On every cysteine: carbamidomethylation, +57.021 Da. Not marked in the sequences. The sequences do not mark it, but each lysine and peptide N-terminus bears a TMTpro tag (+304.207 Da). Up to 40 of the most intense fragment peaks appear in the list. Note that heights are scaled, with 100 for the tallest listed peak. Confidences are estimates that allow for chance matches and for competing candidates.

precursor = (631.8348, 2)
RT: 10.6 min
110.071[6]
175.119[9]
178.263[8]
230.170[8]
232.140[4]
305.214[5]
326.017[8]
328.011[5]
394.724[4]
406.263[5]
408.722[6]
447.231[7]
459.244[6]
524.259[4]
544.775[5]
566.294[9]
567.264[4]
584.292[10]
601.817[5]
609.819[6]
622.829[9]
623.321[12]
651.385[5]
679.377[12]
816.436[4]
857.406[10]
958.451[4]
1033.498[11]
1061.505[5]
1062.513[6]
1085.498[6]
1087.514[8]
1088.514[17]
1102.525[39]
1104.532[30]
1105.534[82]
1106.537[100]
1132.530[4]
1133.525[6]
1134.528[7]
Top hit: TCIHTNGR (confidence 99%)
Formula: C45[13C]7H88N16[15N]2O16S | Calculated mass: 1261.6522 Da | Mass error: +2.3 ppm | Intensity explained: 26% | Cleavages seen: 7 of 7 | Source protein: Cathepsin B (Ctsb, P10605) | Residues: 121-128 | Protein's organism: Mus musculus | Observed mass: 1261.655 Da
Assigned peaks: 175.119 = y1 | 232.140 = y2 | 447.231 = y4 | 584.292 = y5 | 857.406 = y7 | 406.263 = b1 | 566.294 = b2 | 679.377 = b3 | 816.436 = b4 | 408.722 = b4^2+ | 459.244 = b5^2+ | 544.775 = b7^2+ | 567.264 = y5-NH3 | 651.385 = a3 | 622.829 = prec-H2O^2+ | 623.321 = prec-NH3^2+ | 110.071 = immonium H | 305.214 = cleaved tag

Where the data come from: The sample derives from Mus musculus. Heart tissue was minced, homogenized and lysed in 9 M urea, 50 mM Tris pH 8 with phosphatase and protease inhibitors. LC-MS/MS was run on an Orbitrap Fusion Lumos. Proteolytic enzyme: trypsin. The mass spectrometer used was Orbitrap Fusion Lumos, with HCD as the fragmentation method.